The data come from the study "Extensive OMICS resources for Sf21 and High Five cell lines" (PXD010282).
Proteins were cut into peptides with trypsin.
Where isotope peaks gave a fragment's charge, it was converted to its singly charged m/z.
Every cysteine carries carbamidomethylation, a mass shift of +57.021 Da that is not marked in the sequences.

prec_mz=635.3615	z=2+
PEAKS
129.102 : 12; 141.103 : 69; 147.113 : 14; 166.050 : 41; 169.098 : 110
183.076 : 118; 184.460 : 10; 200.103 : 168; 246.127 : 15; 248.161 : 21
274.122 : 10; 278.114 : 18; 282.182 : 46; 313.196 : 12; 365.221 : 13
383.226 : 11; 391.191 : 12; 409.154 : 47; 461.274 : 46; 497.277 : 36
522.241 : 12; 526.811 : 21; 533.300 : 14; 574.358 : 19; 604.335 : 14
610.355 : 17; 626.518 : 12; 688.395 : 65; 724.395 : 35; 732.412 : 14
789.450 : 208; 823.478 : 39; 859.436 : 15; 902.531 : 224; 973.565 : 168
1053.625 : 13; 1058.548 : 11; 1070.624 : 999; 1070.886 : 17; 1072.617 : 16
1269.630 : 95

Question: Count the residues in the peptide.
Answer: It contains 12 residues.

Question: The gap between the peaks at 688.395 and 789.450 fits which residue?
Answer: Delta = 101.055; match: threonine (T) (residue mass 101.048).

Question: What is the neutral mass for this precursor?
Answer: Evaluating 2 × (m/z − 1.00728) gives 1268.708 Da.

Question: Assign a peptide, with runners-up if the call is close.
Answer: AQPALTNINVTK
Estimated confidence: almost certain

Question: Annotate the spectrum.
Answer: 129.102 y1-H2O; 141.103 int. PA-CO; 147.113 y1; 169.098 int. PA; 183.076 b2-NH3; 200.103 b2; 248.161 y2; 282.182 int. PAL; 461.274 y4; 526.811 y10-H2O²⁺; 574.358 y5; 610.355 int. PALTNI; 688.395 y6; 789.450 y7; 902.531 y8; 973.565 y9; 1070.624 y10

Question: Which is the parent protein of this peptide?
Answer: Uncharacterized protein LOC113501792 isoform X1 (LOC113501792, A0A7E5WDY0, Trichoplusia ni), residues 41 to 52.

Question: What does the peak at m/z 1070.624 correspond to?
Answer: Ion: y10. m/z: 1070.624. Corresponds to the last 10 residues (PALTNINVTK), charge 1+.

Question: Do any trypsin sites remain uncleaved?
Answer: None were missed.